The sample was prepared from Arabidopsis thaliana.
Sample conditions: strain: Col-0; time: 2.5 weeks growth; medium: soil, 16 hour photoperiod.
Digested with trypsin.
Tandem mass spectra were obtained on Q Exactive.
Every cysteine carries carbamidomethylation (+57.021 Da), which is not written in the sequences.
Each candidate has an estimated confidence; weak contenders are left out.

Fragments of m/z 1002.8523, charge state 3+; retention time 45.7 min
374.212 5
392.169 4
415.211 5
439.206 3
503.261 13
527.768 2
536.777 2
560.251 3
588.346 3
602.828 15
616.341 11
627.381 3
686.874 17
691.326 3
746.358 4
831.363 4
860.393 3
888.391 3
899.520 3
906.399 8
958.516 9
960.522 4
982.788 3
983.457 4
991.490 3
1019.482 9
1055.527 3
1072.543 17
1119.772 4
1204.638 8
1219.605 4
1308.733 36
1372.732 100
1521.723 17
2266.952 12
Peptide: M[Oxidation]LLEIPSGGSAFSSAGIPAPFM[Oxidation]SVIVNPGK [90%]
Elemental formula: C135H216N32O41S2
Monoisotopic mass: 3005.5242 Da
Share of listed intensity explained: 73%
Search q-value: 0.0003
Order not shown by the fragments: M1-L3, P6-A11, S13-G16, P18-A19, P20-F21, M22-V24, I25-K30
Annotated peaks: 627.381 is y6, 960.522 is y9, 1204.638 is y11, 602.828 is y11²⁺, 1372.732 is y13, 686.874 is y13²⁺, 374.212 is b3, 503.261 is b4, 616.341 is b5, 1072.543 is b11, 1219.605 is b12, 1521.723 is b16, 1308.733 is y13-CH4SO, 588.346 is a5